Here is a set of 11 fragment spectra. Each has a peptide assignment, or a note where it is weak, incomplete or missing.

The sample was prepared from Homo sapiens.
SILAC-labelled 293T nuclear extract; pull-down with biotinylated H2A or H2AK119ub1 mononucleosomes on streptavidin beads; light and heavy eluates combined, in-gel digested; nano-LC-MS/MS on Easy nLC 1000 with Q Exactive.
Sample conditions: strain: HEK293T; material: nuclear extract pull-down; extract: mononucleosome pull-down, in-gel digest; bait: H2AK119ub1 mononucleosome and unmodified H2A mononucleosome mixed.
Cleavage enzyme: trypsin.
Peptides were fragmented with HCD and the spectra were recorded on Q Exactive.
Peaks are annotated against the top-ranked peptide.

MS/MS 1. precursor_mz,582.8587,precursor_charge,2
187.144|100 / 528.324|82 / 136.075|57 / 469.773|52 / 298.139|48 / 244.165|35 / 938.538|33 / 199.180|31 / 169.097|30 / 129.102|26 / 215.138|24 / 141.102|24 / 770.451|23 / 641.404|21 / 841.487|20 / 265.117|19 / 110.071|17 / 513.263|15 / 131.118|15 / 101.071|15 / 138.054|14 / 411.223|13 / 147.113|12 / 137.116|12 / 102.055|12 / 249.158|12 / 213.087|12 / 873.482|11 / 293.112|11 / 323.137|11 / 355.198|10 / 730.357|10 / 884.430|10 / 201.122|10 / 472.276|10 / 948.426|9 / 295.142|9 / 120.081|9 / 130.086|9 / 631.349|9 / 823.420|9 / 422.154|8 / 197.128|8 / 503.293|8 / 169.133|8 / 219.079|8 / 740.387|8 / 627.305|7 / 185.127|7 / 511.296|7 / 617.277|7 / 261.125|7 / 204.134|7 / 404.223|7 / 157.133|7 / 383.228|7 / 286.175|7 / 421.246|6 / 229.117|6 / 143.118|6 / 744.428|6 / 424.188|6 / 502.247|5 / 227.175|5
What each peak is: 102.055 (E immonium), 199.180 (a2), 227.175 (b2), 298.139 (internal PAE), 411.223 (internal LPAE), 421.246 (y7++), 469.773 (y8++), 511.296 (y4-NH3), 528.324 (y4), 641.404 (y5), 770.451 (y6), 841.487 (y7), 938.538 (y8)
ID: LLPAELPAK[+57.0215]R (0.70)

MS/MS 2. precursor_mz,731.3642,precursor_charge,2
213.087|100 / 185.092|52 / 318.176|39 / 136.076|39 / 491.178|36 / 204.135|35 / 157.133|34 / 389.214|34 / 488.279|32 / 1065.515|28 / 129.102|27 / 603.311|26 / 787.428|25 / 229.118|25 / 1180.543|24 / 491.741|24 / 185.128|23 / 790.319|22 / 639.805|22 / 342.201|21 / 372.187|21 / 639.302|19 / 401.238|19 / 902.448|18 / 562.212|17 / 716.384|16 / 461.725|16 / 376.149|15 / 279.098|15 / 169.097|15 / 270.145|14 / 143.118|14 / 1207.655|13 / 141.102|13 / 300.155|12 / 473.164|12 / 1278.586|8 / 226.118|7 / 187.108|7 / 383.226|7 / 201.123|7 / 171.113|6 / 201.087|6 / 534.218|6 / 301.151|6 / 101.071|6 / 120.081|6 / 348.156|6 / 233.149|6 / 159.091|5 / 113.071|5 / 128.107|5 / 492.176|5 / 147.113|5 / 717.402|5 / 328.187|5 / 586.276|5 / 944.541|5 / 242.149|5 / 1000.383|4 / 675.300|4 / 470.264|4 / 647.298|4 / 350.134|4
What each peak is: no assignments
ID: none found

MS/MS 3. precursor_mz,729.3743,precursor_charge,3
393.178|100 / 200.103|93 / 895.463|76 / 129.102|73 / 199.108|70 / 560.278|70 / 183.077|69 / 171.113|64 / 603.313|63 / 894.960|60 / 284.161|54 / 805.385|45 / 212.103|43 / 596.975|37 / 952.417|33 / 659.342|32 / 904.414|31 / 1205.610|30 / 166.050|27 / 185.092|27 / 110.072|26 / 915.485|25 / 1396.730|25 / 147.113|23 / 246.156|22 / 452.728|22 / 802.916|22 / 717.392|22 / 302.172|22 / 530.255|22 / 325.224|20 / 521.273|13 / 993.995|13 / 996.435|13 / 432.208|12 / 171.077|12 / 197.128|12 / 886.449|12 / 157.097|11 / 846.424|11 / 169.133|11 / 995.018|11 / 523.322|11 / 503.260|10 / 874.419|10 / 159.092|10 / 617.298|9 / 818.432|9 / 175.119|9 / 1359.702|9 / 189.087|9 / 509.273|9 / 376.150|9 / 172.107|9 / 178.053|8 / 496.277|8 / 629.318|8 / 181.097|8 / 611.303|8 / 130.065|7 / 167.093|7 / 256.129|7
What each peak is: 172.107 (a2), 183.077 (b2-NH3), 200.103 (b2), 325.224 (internal PVK), 376.150 (y3-NH3), 393.178 (y3), 503.260 (y4-H2O), 521.273 (y4), 523.322 (internal PTPVK), 603.313 (y5-NH3), 717.392 (y6), 802.916 (y15++), 818.432 (y7), 846.424 (y16++), 886.449 (y17-NH3++), 894.960 (y17++), 895.463 (y17++ 13C), 915.485 (y8), 993.995 (y19++), 1359.702 (y12)
ID: AQPTPSSSATQSKPTPVKPNY (0.99)
Bond coverage: 10 of 20
Termini: one end was not made by the enzyme
Stretches of unproven order: A1-Q2, P3-T4, S7-A9, T10-K13, P16-V17, P19-Y21

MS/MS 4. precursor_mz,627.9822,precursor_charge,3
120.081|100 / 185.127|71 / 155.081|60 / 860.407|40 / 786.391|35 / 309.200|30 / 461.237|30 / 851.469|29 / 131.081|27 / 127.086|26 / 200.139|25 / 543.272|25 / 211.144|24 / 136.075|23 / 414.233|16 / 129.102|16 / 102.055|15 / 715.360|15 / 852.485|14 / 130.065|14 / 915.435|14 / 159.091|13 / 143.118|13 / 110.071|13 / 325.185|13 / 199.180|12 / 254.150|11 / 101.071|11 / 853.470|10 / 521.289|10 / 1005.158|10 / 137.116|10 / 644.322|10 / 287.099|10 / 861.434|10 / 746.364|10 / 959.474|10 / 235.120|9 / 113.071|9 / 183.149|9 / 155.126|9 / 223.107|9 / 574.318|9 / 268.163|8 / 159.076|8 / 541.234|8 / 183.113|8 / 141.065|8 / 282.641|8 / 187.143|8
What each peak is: 101.071 (Q immonium), 102.055 (E immonium), 131.081 (a2), 141.065 (b2-H2O), 159.076 (b2), 159.091 (W immonium), 185.127 (y1), 254.150 (b3-H2O), 325.185 (y3-H2O), 414.233 (y4), 543.272 (y5), 644.322 (y6), 715.360 (y7), 786.391 (y8), 915.435 (y9)
ID: GTLGQPLNWEAATEAASR[+10.0083] (0.90)
Bond coverage: 8 of 17
Stretches of unproven order: G1-T2, L3-W9, A15-S17

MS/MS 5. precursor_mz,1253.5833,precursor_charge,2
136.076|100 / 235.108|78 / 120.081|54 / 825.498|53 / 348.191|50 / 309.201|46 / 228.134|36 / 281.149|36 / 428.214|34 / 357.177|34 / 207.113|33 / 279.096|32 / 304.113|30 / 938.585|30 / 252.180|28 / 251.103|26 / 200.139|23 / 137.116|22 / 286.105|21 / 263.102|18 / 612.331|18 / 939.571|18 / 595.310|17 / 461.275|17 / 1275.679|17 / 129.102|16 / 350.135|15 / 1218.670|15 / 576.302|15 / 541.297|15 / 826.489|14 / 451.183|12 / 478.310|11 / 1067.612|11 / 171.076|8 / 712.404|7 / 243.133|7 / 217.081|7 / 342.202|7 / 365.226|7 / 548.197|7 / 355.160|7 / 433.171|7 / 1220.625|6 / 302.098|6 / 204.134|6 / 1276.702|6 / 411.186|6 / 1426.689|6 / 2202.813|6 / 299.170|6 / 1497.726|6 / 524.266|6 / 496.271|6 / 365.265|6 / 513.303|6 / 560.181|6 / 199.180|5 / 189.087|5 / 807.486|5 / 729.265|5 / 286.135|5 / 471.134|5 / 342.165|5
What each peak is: 120.081 (F immonium), 136.076 (Y immonium), 171.076 (internal ST-H2O), 189.087 (internal ST), 207.113 (a2), 217.081 (internal TD), 235.108 (b2), 243.133 (internal IE), 251.103 (internal YD-CO), 263.102 (internal DF), 279.096 (internal YD), 281.149 (y2), 286.105 (internal STD-H2O), 302.098 (internal DDA), 304.113 (internal STD), 342.202 (internal ILD), 348.191 (b3), 350.135 (internal DAY), 365.226 (internal LDK[+8.0142]), 451.183 (internal DFST), 461.275 (b4), 478.310 (internal ILDK[+8.0142]), 576.302 (b5), 712.404 (b6), 807.486 (b7-H2O), 825.498 (b7), 938.585 (b8), 1067.612 (b9)
ID: SFILDK[+8.0142]IIEEDDAYDFSTDYV (0.90)
Bond coverage: 9 of 20
Stretches of unproven order: S1-F2, E10-D19, Y20-V21

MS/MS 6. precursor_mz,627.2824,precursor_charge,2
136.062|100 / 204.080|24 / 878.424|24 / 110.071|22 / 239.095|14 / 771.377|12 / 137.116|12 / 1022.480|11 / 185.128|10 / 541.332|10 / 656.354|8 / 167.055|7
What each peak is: 110.071 (H immonium), 185.128 (y1), 204.080 (a2), 541.332 (y5), 656.354 (y6), 771.377 (y7), 1022.480 (y10)
ID: C[+57.0215]AGGHDDATLAR[+10.0083] (0.90)
Bond coverage: 5 of 11
Stretches of unproven order: C1-A2, G3-H5, A8-A11

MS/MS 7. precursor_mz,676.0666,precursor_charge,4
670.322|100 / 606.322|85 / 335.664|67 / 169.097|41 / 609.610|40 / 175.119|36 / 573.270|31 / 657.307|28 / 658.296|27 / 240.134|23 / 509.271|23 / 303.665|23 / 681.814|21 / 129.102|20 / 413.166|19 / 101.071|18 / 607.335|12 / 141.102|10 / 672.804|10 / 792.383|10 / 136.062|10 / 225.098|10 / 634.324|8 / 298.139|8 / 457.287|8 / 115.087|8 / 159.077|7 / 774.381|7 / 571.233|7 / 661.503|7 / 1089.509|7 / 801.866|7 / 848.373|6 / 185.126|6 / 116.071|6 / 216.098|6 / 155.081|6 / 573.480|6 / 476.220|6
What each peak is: 101.071 (Q immonium), 185.126 (y1), 216.098 (internal TGG), 240.134 (internal PAA), 298.139 (internal PAE), 303.665 (y6-CH4SO++), 335.664 (y6++), 413.166 (internal PAED), 476.220 (y4), 509.271 (y5-CH4SO), 571.233 (internal PAEDGT), 573.270 (y5), 606.322 (y6-CH4SO), 634.324 (b5), 670.322 (y6), 672.804 (b13-H2O++), 681.814 (b13++), 774.381 (b7-H2O), 792.383 (b7), 1089.509 (b10)
ID: R[+10.0083]K[+8.0142]SEDGTPAEDGTPAATGGSQPPSM[+15.9949]GR[+10.0083] (0.85)
Bond coverage: 8 of 26
Stretches of unproven order: R1-D5, G6-T7, P8-E10, D11-T13, P14-Q21, S24-G26

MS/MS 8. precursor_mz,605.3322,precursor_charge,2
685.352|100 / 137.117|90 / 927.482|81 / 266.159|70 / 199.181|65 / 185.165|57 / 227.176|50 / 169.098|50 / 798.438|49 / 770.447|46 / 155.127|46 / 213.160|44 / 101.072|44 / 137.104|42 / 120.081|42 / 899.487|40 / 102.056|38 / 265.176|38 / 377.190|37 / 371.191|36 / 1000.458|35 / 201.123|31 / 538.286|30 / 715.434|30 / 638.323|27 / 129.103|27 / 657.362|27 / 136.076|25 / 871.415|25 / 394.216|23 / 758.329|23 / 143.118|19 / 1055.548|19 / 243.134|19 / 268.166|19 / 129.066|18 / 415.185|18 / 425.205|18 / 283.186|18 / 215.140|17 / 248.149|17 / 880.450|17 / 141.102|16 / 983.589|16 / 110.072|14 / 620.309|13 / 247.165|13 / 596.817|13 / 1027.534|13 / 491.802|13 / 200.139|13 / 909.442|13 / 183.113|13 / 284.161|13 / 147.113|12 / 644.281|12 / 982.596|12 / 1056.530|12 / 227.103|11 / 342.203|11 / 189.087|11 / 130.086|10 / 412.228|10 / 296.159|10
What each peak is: 101.072 (Q immonium), 102.056 (E immonium), 120.081 (F immonium), 137.117 (y1-H2O), 155.127 (y1), 265.176 (y2-H2O), 266.159 (y2-NH3), 268.166 (a2), 283.186 (y2), 296.159 (b2), 371.191 (internal IEQ), 394.216 (y3-H2O), 412.228 (y3), 425.205 (b3), 538.286 (b4), 596.817 (precursor-NH3++), 657.362 (a5), 685.352 (b5), 770.447 (a6), 798.438 (b6), 899.487 (a7), 927.482 (b7), 1055.548 (b8)
ID: R[+10.0083]EELFIEQK[+8.0142] (0.99)
Bond coverage: 7 of 8
Stretches of unproven order: R1-E2

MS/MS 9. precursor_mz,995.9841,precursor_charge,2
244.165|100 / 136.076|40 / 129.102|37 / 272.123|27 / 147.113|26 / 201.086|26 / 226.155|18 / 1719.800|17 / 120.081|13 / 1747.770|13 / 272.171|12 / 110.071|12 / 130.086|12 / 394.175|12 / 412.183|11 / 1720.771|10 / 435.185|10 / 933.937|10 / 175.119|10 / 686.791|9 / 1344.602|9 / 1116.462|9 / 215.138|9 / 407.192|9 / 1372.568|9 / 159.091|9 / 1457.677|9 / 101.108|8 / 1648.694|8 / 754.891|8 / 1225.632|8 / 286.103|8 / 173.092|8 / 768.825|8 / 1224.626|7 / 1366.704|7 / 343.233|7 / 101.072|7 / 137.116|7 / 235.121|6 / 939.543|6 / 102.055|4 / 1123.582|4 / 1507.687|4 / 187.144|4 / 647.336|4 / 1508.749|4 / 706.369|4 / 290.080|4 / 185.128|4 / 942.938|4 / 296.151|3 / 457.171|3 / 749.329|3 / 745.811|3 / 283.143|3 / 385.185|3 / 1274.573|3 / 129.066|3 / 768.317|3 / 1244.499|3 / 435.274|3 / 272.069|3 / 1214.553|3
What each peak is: 101.072 (Q immonium), 101.108 (K immonium), 102.055 (E immonium), 129.102 (y1-H2O), 130.086 (y1-NH3), 136.076 (Y immonium), 147.113 (y1), 173.092 (a2), 185.128 (internal LA), 201.086 (b2), 226.155 (y2-H2O), 244.165 (y2), 272.123 (b3), 343.233 (y3), 407.192 (a4), 435.185 (b4), 647.336 (b6), 1116.462 (b10), 1244.499 (b11), 1344.602 (y11), 1372.568 (b12), 1719.800 (a15), 1747.770 (b15)
ID: AEAYVLAC[+57.0215]TDQQYLVPK plus a sodium ion in place of a proton (+21.982 Da), site not determined (0.90)

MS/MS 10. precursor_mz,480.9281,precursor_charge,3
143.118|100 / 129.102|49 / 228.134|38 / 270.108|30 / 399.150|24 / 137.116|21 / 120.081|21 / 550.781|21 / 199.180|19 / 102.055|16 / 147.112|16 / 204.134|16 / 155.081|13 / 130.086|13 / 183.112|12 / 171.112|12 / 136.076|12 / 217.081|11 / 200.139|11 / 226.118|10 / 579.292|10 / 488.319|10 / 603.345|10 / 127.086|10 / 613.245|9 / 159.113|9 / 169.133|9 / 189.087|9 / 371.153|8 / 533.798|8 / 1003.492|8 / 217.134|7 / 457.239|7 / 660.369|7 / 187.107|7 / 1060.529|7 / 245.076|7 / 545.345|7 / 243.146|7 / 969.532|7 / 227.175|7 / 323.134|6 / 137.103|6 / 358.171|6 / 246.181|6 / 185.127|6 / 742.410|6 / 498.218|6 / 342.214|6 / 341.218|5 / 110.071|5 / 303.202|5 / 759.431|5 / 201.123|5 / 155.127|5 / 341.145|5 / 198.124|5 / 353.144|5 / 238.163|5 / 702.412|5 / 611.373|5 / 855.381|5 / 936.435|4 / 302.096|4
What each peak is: 102.055 (E immonium), 129.102 (y1-H2O), 130.086 (y1-NH3), 143.118 (a1), 147.112 (y1), 171.112 (b1), 200.139 (a2), 228.134 (b2), 246.181 (y2), 270.108 (internal PGD), 302.096 (internal GDE), 341.218 (b3), 342.214 (internal NKV), 358.171 (internal DNK), 399.150 (internal PGDE), 457.239 (internal VDNK), 488.319 (y4), 498.218 (internal PGDEV), 550.781 (y10++), 603.345 (y5), 613.245 (internal PGDEVD), 702.412 (y6)
ID: [+57.0215]-LGLPGDEVDNKVK (0.70)

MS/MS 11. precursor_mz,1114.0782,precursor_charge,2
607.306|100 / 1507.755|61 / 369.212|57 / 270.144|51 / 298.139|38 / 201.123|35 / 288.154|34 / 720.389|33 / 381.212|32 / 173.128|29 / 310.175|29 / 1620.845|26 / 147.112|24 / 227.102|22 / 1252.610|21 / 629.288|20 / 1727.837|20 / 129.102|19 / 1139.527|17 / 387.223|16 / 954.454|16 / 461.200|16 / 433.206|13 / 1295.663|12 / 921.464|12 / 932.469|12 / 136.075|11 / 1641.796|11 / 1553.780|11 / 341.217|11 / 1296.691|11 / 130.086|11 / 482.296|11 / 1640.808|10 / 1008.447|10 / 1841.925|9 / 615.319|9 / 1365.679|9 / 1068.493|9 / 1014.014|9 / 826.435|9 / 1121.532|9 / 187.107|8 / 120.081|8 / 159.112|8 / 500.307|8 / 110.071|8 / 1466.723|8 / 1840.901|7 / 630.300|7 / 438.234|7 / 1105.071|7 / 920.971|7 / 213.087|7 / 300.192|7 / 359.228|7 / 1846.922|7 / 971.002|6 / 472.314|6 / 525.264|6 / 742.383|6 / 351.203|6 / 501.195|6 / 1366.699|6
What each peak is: 129.102 (y1-H2O), 130.086 (y1-NH3), 136.075 (Y immonium), 147.112 (y1), 159.112 (internal SV-CO), 173.128 (a2), 187.107 (internal SV), 201.123 (b2), 227.102 (internal PE), 270.144 (b3-H2O), 288.154 (b3), 298.139 (internal PEA), 300.192 (internal LSV), 310.175 (y2), 359.228 (a4), 369.212 (b4-H2O), 381.212 (y3), 387.223 (b4), 461.200 (internal PEAY), 472.314 (a5), 482.296 (b5-H2O), 500.307 (b5), 607.306 (y5), 720.389 (y6), 920.971 (y17++), 921.464 (y17++ 13C), 954.454 (y8), 1014.014 (y19++), 1068.493 (y9), 1105.071 (precursor-H2O++), 1139.527 (y10), 1252.610 (y11), 1507.755 (b15), 1553.780 (y14), 1620.845 (b16), 1640.808 (y15), 1727.837 (y16), 1846.922 (b18)
ID: SLSVLSSSTIIANPDIPEAYK + a sodium ion in place of a proton (+21.982 Da) (site open) (0.90)